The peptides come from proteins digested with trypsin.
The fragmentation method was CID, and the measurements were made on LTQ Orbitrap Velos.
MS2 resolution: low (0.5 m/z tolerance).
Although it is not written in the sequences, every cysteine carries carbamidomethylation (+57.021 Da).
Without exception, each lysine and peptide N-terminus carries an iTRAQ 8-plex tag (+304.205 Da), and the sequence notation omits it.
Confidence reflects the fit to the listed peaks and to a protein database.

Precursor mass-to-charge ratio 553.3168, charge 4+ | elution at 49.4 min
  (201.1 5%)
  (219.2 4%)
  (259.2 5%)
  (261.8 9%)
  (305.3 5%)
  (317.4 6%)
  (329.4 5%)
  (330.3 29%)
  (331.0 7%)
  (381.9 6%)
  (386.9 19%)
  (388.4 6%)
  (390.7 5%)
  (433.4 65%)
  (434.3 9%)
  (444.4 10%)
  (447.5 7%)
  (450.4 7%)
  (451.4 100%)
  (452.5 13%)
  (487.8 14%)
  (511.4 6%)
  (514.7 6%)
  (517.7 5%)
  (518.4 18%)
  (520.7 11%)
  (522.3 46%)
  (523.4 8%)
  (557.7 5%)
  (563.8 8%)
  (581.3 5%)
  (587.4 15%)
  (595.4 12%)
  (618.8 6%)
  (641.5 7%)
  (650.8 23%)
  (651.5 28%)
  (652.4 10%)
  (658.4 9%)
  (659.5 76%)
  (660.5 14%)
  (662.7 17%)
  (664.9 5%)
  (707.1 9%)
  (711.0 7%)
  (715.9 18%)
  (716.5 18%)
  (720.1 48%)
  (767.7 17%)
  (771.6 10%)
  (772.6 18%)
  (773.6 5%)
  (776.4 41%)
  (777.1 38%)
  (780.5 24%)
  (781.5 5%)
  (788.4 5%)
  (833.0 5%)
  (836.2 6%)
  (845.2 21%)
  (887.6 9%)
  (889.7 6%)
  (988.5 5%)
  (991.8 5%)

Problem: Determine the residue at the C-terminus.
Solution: Lysine [K].

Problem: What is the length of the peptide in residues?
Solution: A total of 14 residues.

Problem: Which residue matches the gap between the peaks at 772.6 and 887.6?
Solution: The interval measures 115.0 and matches aspartate (D), residue mass 115.0.

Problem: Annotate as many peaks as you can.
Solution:
451.4 y(1) +K
522.3 y(2) +A
261.8 y(2)^2+
651.5 y(3) +E
780.5 y(4) +E
447.5 y(5)^2+ +L
511.4 y(6)^2+ +Q
618.8 y(8)^2+ +QS
662.7 y(9)^2+ +S
720.1 y(10)^2+ +D
776.4 y(11)^2+ +L
833.0 y(12)^2+ +L
889.7 y(13)^2+ +L
433.4 b(1) +Q
330.3 b(3)^2+ +LL
772.6 b(4) +L
386.9 b(4)^2+
887.6 b(5) +D
595.4 b(8)^2+ +SQS
715.9 b(10)^2+ +QL
845.2 b(12)^2+ +EE
641.5 b(3)-18
707.1 b(10)-18^2+
771.6 b(11)-18^2+
518.4 a(2)
659.5 b(3) or b(9)^2+
452.5 y(1) isotope
523.4 y(2) isotope
652.4 y(3) isotope
773.6 b(4) isotope
781.5 y(4) isotope

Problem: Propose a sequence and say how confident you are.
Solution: QLLLDSQSQLEEAK [high]

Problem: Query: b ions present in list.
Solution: b1, b3, b4, b5, b8, b10 and b12.

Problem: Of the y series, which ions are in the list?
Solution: y1, y2, y3, y4, y5, y6, y8, y9, y10, y11, y12 and y13.

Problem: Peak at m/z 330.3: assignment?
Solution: At m/z 330.3: b(3)^2+, corresponding to the first 3 residues (QLL), charge 2+.